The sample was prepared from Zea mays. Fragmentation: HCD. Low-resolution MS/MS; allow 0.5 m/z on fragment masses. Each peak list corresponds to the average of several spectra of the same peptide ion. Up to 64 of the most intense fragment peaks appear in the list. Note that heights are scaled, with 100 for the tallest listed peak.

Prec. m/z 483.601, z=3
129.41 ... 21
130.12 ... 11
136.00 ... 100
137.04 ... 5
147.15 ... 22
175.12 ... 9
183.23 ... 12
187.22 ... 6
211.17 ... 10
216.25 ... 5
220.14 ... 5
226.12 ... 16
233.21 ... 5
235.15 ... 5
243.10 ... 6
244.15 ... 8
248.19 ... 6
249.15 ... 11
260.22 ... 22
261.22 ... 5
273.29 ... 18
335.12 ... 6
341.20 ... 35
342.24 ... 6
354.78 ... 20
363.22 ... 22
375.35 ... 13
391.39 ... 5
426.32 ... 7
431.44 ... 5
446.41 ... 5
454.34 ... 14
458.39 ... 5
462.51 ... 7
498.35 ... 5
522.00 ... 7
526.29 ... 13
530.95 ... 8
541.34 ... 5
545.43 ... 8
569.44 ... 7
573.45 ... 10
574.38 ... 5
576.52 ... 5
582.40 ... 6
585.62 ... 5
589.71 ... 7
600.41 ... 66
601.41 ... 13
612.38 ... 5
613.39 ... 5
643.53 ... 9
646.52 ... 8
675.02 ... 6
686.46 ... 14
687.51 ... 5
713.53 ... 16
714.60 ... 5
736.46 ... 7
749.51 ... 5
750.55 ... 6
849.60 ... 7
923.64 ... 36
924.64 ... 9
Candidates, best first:
- YPQHPLLPQDLK (confidence 99%)
Modifications: none | Elemental formula: C68H105N17O18 | Calculated monoisotopic mass: 1447.7823 Da | Backbone bonds with an ion: 8 of 11 | Stretches of unproven order: P2-Q3, P5-L6, P8-Q9
Explained peaks:
129.41 ... 21 <?>
130.12 ... 11 <y1-NH3>
136.00 ... 100 <Y immonium>
137.04 ... 5 <?>
147.15 ... 22 <y1>
175.12 ... 9 <?>
183.23 ... 12 <?>
187.22 ... 6 <?>
211.17 ... 10 <?>
216.25 ... 5 <?>
220.14 ... 5 <?>
226.12 ... 16 <?>
233.21 ... 5 <a2>
235.15 ... 5 <?>
243.10 ... 6 <?>
244.15 ... 8 <?>
248.19 ... 6 <?>
249.15 ... 11 <?>
260.22 ... 22 <y2>
261.22 ... 5 <?>
273.29 ... 18 <?>
335.12 ... 6 <?>
341.20 ... 35 <?>
342.24 ... 6 <?>
354.78 ... 20 <?>
363.22 ... 22 <?>
375.35 ... 13 <y3>
391.39 ... 5 <?>
426.32 ... 7 <?>
431.44 ... 5 <?>
446.41 ... 5 <?>
454.34 ... 14 <?>
458.39 ... 5 <?>
462.51 ... 7 <y8^2>
498.35 ... 5 <a4>
522.00 ... 7 <?>
526.29 ... 13 <b4>
530.95 ... 8 <y9^2>
541.34 ... 5 <?>
545.43 ... 8 <?>
569.44 ... 7 <?>
573.45 ... 10 <?>
574.38 ... 5 <?>
576.52 ... 5 <?>
582.40 ... 6 <y5-H2O>
585.62 ... 5 <?>
589.71 ... 7 <?>
600.41 ... 66 <y5>
601.41 ... 13 <y5 isotope>
612.38 ... 5 <?>
613.39 ... 5 <?>
643.53 ... 9 <y11^2>
646.52 ... 8 <?>
675.02 ... 6 <?>
686.46 ... 14 <?>
687.51 ... 5 <?>
713.53 ... 16 <y6>
714.60 ... 5 <y6 isotope>
736.46 ... 7 <b6>
749.51 ... 5 <?>
750.55 ... 6 <?>
849.60 ... 7 <b7>
923.64 ... 36 <y8>
924.64 ... 9 <y8 isotope>